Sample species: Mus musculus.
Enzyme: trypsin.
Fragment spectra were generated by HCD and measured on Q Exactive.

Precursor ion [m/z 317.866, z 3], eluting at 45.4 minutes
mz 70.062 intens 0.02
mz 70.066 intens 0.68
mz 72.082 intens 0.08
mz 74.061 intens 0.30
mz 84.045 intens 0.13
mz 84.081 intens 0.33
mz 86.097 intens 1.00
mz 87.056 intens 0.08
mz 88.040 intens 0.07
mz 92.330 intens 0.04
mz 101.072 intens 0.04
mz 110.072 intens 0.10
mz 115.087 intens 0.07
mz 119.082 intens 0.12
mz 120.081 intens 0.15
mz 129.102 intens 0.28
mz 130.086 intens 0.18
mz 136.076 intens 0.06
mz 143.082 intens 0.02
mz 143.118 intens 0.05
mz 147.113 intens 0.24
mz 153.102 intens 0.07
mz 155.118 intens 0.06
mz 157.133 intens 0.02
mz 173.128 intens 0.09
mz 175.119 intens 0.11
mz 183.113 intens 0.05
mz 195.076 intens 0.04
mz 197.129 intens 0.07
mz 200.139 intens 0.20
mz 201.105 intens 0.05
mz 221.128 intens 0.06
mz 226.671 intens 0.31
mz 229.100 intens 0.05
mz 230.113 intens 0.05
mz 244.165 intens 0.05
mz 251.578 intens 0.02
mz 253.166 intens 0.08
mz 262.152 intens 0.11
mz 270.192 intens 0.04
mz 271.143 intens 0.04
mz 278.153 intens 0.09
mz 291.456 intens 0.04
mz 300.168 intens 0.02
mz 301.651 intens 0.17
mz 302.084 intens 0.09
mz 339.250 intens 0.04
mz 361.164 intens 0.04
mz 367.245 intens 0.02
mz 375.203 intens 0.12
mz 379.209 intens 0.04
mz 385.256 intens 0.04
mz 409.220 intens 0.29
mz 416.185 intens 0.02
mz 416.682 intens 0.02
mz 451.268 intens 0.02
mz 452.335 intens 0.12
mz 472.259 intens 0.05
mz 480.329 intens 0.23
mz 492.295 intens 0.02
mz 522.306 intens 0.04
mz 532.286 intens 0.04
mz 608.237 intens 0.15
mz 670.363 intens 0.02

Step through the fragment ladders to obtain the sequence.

The precursor sits at m/z 317.866 with charge 3+, so the neutral mass is 950.576 Da.

Reading from the C-terminal end, the y series starts at water plus a proton (19.018):
y1 147.113: +128.095 = K
y2 278.153: +131.040 = M
y3 375.203: +97.050 = P
y4 472.259: +97.056 = P
Last y -> MH+ (whole peptide): 479.32 = residues left unassigned

b series, N-terminal residue first, counted from a proton (1.007):
b2 270.192: +269.185 = a gap, perhaps L/I + R
b3 367.245: +97.053 = P
b4 480.329: +113.084 = L/I

Together the steps give <269.185>PLPPMK, with each open stretch written as its mass. L stands for leucine or isoleucine, which have the same mass.

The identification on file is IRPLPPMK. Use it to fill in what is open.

Gap 269.185 -> IR (269.185)
The peptide's calculated mass is 950.574 Da.

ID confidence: 99%
Ions assigned:
70.07  Imm-P
74.06  y1²⁺
84.08  Imm-K-NH3
86.10  Imm-L/I
129.10  y1-H2O
130.09  y1-NH3
147.11  y1
175.12  b3-H2O²⁺
201.11  internal PM-CO
229.10  internal PM
253.17  b2-NH3
270.19  b2
278.15  y2
339.25  a3
367.25  b3
375.20  y3
452.34  a4
472.26  y4
480.33  b4